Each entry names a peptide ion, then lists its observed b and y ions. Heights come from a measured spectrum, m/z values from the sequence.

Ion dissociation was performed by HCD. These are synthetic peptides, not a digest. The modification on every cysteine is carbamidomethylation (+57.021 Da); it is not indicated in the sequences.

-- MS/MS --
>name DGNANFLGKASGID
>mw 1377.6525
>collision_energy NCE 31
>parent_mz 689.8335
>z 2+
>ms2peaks
134.045|0.22 "y1"; 173.056|0.15 "b2";
247.129|0.20 "y2"; 287.099|0.81 "b3";
358.136|0.30 "b4"; 391.182|0.09 "y4";
472.179|0.15 "b5"; 590.314|0.13 "y6";
619.247|0.26 "b6"; 647.336|1.00 "y7";
760.420|0.86 "y8"; 907.488|0.40 "y9";
988.485|0.11 "b10"; 1021.531|0.40 "y10";
1075.517|0.10 "b11"; 1092.568|0.13 "y11";
1132.538|0.25 "b12"

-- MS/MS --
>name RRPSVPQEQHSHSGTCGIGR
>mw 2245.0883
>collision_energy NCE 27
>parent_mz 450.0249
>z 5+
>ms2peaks
175.119|0.03 "y1"; 232.140|0.48 "y2";
281.642|0.16 "y5^2+"; 298.685|0.07 "b5^2+";
317.510|0.03 "b8^3+"; 332.166|0.04 "y6^2+";
345.224|0.24 "y3"; 390.181|0.03 "y11^3+";
402.246|1.00 "y4"; 405.883|0.04 "b10^3+";
411.241|0.13 "b7^2+"; 475.762|0.33 "b8^2+";
480.580|0.15 "b12^3+"; 509.591|0.05 "b13^3+";
516.238|0.07 "y10^2+"; 528.598|0.27 "b14^3+";
539.791|0.11 "b9^2+"; 562.277|0.66 "y5";
562.280|0.66 "b15^3+"; 584.767|0.07 "y11^2+";
608.321|0.06 "b10^2+"; 615.624|0.05 "b16^3+";
634.631|0.14 "b17^3+"; 651.837|0.04 "b11^2+";
663.324|0.08 "y6"; 720.346|0.05 "y7";
807.378|0.03 "y8"

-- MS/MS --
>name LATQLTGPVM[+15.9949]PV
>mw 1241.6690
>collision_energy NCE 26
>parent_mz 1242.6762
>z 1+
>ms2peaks
215.139|0.02 "y2"; 362.174|0.14 "y3";
414.235|0.04 "b4"; 461.243|0.01 "y4";
527.319|0.08 "b5"; 558.296|0.59 "y5";
615.317|1.00 "y6"; 628.366|0.11 "b6";
685.388|0.14 "b7"; 716.365|0.47 "y7";
782.441|0.03 "b8"; 829.449|0.17 "y8";
881.509|0.43 "b9"; 957.507|0.06 "y9";
1028.544|0.82 "b10"; 1058.555|0.06 "y10";
1125.597|0.02 "b11"

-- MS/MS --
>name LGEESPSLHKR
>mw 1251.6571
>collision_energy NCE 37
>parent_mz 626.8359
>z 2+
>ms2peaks
171.113|0.25 "b2"; 175.119|0.24 "y1";
300.155|0.15 "b3"; 303.214|0.12 "y2";
320.698|0.02 "y5^2+"; 369.224|0.20 "y6^2+";
412.741|0.16 "y7^2+"; 429.198|0.04 "b4";
440.273|0.18 "y3"; 477.262|0.03 "y8^2+";
516.230|0.02 "b5"; 541.783|0.03 "y9^2+";
553.357|0.07 "y4"; 570.294|0.13 "y10^2+";
640.389|0.14 "y5"; 737.442|1.00 "y6";
824.474|0.56 "y7"; 950.458|0.01 "b9";
953.516|0.26 "y8"; 1082.559|0.07 "y9";
1139.580|0.23 "y10"

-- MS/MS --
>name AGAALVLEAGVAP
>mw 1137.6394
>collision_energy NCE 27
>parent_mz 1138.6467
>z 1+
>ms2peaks
384.224|0.53 "b5"; 483.293|0.97 "b6";
596.377|0.72 "b7"; 725.419|0.63 "b8";
796.456|0.40 "b9"; 853.478|1.00 "b10";
952.546|0.44 "b11"

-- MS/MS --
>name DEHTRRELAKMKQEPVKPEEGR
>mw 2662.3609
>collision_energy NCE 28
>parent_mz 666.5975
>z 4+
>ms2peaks
175.119|0.13 "y1"; 232.140|0.36 "y2";
294.143|0.13 "y5^2+"; 358.190|0.16 "y6^2+";
361.183|0.07 "y3"; 398.196|0.04 "b6^2+";
456.251|0.54 "y8^2+"; 462.718|0.08 "b7^2+";
490.226|0.06 "y4"; 499.265|0.05 "b12^3+";
541.951|0.08 "b13^3+"; 584.801|0.06 "y10^2+";
584.965|0.59 "b14^3+"; 587.278|1.00 "y5";
617.316|0.11 "b15^3+"; 650.339|0.68 "b16^3+";
693.037|0.74 "b17^3+"; 715.373|0.24 "y6";
748.394|0.10 "b12^2+"; 768.402|0.10 "b19^3+";
811.417|0.47 "b20^3+"; 812.423|0.14 "b13^2+";
814.442|0.09 "y7"; 876.944|0.53 "b14^2+";
911.495|0.24 "y8"; 975.005|0.17 "b16^2+";
1039.052|0.08 "b17^2+"

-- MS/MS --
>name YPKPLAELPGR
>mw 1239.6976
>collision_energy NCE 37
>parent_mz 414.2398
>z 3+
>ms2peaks
165.100|0.16 "y3^2+"; 175.119|0.38 "y1";
195.113|0.02 "b3^2+"; 221.642|0.01 "y4^2+";
232.140|0.17 "y2"; 261.123|0.04 "b2";
329.193|1.00 "y3"; 335.700|0.01 "b6^2+";
389.218|0.07 "b3"; 400.221|0.01 "b7^2+";
426.751|0.03 "y8^2+"; 442.277|0.23 "y4";
486.271|0.01 "b4"; 490.798|0.01 "y9^2+";
539.324|0.04 "y10^2+"; 571.320|0.13 "y5";
599.355|0.03 "b5"; 642.357|0.16 "y6";
670.392|0.08 "b6"; 755.441|0.06 "y7";
799.435|0.10 "b7"; 852.494|0.21 "y8";
912.519|0.01 "b8"

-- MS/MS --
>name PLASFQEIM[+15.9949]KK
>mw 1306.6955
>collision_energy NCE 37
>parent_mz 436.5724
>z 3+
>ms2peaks
147.113|0.49 "y1"; 211.144|1.00 "b2";
275.208|0.51 "y2"; 282.181|0.85 "b3";
369.213|0.99 "b4"; 422.243|0.59 "y3";
513.768|0.15 "y8^2+"; 516.282|0.20 "b5";
535.327|0.44 "y4"; 549.287|0.12 "y9^2+";
644.340|0.10 "b6"; 664.370|0.37 "y5";
792.428|0.19 "y6"; 939.497|0.23 "y7";
1026.529|0.10 "y8"

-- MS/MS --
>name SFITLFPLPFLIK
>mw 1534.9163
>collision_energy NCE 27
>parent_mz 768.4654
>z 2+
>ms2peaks
235.108|0.35 "b2"; 348.192|0.11 "b3";
449.239|0.12 "b4"; 617.402|0.28 "y5";
827.539|1.00 "y7"; 974.607|0.92 "y8";
1087.691|0.23 "y9"; 1188.739|0.44 "y10"